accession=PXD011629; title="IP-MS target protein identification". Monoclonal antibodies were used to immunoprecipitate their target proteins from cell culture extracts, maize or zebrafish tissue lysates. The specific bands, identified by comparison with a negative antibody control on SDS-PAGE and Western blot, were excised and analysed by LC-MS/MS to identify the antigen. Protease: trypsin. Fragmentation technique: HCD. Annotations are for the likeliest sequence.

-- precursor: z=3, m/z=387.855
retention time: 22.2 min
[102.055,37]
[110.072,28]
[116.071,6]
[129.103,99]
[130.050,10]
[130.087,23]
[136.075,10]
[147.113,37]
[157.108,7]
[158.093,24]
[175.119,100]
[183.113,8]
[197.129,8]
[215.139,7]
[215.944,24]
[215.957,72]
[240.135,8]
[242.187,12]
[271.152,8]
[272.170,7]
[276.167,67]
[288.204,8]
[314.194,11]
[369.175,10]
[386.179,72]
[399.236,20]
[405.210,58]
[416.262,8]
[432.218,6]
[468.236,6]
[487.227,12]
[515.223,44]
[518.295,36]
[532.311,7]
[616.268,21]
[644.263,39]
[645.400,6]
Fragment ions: 102.055 -> E immonium | 157.108 -> y1-H2O | 158.093 -> y1-NH3 | 175.119 -> y1 | 271.152 -> b2 | 276.167 -> y2 | 386.179 -> b3 | 405.210 -> y3 | 487.227 -> a4 | 515.223 -> b4 | 518.295 -> y4 | 616.268 -> a5 | 644.263 -> b5
Leading candidate: RNDEELETR
Match probability: 99%
Mods: none; Backbone bonds with an ion: 7 of 8; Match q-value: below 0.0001; Source protein: T-cell surface antigen CD2 (CD2, P06729); Position in protein: 244-252; Order not fixed by the main ion series: R1-N2